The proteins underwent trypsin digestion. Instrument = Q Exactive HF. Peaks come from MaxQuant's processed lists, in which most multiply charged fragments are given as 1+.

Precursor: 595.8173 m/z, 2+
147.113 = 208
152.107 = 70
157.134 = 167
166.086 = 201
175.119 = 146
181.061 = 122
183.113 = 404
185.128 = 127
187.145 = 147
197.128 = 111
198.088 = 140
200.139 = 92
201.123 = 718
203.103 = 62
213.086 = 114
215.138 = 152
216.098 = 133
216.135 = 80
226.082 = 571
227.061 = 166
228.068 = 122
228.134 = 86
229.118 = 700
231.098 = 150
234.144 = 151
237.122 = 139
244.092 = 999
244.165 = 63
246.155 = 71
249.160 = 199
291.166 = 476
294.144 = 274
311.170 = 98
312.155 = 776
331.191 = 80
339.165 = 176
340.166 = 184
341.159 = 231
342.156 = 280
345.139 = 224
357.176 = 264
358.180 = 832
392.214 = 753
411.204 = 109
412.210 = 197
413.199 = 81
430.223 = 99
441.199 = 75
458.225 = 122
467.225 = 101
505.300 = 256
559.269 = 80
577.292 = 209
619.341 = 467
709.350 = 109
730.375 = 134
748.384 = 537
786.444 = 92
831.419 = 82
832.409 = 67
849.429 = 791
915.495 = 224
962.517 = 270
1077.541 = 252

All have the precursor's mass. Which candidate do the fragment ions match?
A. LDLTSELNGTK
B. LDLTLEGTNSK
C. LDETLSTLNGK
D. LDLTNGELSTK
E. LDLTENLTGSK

E: LDLTENLTGSK. Counting the matched b and y ions gives 6 for A, 7 for B, 5 for C, 6 for D and 11 for E.

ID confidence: 99%
Ion assignments: y8 849.429, y4 392.214, a2 201.123, b2 229.118, y7 748.384, y3 291.166, y6 619.341, y9 962.517, int(ENL) 357.176, y5 505.300, y10 1077.541, int(TEN) 345.139, y1 147.113, int(ENL-H2O) 339.165, y2 234.144, y7-H2O 730.375, int(LTEN) 458.225, y8-H2O 831.419, y2-H2O 216.135, y8-NH3 832.409